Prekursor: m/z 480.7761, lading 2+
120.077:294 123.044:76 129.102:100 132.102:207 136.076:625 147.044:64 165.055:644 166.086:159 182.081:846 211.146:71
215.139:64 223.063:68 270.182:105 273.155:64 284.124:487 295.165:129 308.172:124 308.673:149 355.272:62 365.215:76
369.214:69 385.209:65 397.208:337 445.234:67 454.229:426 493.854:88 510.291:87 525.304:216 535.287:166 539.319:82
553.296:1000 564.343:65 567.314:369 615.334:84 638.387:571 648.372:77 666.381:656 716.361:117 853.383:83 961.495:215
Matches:
- IPADLGVIY (99%)
Theoretical neutral mass: 959.5328 Da; Error: +5.1 ppm; Protein: Saccharopine dehydrogenase-like oxidoreductase (SCCPDH, Q8NBX0); Observed mass: 959.538 Da; Stretches of unproven order: I1-P2, A3-D4
Peaks accounted for:
136.076,imm(Y)
182.081,y1
211.146,b2
270.182,internal LGV
284.124,internal PAD
295.165,y2
369.214,a4
385.209,internal DLGV
397.208,b4
454.229,internal PADLG
510.291,b5
539.319,a6
553.296,internal PADLGV
564.343,y5
567.314,b6
638.387,a7
648.372,b7-18
666.381,b7

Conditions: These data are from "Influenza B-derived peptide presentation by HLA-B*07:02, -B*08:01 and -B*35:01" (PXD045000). The sample under study is from Homo sapiens. Conditions of this sample: strain: C1R.B*35:01; material: B-lymphoblastoid cells; genotype: transfected with HLA-B*35:01; treatment: uninfected; extract: HLA class I peptides immunopurified with W6/32 antibody; fraction: pool 4. No protease digestion was performed before the peptides were measured. Instrument = Q Exactive.